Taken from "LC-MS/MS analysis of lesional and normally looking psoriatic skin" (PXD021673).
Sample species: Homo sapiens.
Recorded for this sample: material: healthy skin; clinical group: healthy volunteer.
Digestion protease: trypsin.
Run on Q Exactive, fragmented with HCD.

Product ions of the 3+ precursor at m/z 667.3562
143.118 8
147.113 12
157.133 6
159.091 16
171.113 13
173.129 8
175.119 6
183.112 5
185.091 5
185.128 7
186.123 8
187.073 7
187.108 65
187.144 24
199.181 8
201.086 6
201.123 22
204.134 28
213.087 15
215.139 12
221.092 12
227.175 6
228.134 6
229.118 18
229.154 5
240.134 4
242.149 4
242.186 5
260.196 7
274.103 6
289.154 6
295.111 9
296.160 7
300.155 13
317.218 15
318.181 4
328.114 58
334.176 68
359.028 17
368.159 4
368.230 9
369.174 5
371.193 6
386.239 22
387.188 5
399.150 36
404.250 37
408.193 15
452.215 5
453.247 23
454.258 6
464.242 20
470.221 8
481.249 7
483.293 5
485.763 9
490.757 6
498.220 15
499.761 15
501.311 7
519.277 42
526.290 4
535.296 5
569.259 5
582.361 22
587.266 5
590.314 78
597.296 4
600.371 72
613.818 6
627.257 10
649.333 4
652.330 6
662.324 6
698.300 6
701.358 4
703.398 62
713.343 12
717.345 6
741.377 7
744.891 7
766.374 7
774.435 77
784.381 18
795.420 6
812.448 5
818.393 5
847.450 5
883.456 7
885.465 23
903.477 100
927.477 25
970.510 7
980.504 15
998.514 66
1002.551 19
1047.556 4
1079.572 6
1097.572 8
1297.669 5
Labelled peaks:
y1+ 147.113
y2+ 204.134
y3+ 317.218
y4+ 404.250
y5+ 519.277
y6+ 590.314
y7+ 703.398
y8+ 774.435
y9+ 903.477
y10+ 1002.551
b2+ 215.139
b6+ 600.371
b8+ 812.448
b9+ 927.477
b9++ 464.242
b10+ 998.514
b10++ 499.761
b12++ 613.818
b13+ 1297.669
b13++ 649.333
y2-H2O+ 186.123
y2-NH3+ 187.108
y4-H2O+ 386.239
y9-H2O+ 885.465
y15-H2O++ 741.377
b5-H2O+ 483.293
b5-H2O++ 242.149
b6-H2O+ 582.361
b8-NH3+ 795.420
b10-H2O+ 980.504
b10-H2O++ 490.757
b11-H2O+ 1079.572
a2+ 187.144
internal AV-CO 143.118
internal AL-CO 157.133
internal AV 171.113
internal TV-CO 173.129
internal TV-H2O 183.112
internal PD-CO 185.091
internal AL 185.128
internal DA 187.073
internal EA 201.086
internal TV 201.123
internal PD 213.087
internal VE 229.118
internal LK 242.186
internal ADS 274.103
internal AVE 300.155
internal PDD 328.114
internal AVEA 371.193
internal LADS 387.188
internal PDDA 399.150
internal PDDAV 498.220
Interpretation: TLKGTVPDDAVEALADSLGK
Confidence in the match: 99%
PTMs: none
Molecular formula: C86H146N22O32
Calculated monoisotopic mass: 1999.0474 Da
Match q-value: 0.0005
Taxon: Homo sapiens
Observed mass: 1999.047 Da
Specificity: one end was not made by the enzyme
Residues the ladder does not order: T1-L2, K3-V6, P7-D8